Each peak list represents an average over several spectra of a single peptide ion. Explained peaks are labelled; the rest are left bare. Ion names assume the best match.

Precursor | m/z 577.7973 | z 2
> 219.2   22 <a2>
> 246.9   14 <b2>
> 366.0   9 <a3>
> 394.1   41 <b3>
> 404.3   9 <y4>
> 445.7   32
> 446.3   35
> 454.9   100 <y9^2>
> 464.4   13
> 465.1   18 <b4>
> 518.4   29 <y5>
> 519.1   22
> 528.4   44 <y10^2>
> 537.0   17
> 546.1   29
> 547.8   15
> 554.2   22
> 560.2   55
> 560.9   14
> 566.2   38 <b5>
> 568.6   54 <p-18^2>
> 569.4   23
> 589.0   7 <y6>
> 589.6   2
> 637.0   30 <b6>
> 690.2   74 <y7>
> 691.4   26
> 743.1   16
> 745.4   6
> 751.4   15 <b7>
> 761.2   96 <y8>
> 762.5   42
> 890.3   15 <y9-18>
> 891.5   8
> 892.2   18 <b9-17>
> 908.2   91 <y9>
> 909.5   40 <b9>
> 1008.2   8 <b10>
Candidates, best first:
#1 VFM(+15.99)ATANGTVK - 99%
Modifications: oxidation on M3 | Chemical formula: C50H83N13O16S | Theoretical neutral mass: 1153.5801 Da | Explained intensity: 67% | Bonds covered: 9 of 10 | Source protein: DNA gyrase subunit A (gyrA, P0AES4) | Location: 646-656

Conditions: Material from Escherichia coli was analysed. The spectra were recorded with CID fragmentation. Fragments were measured at unit resolution, so match them within 0.5 m/z.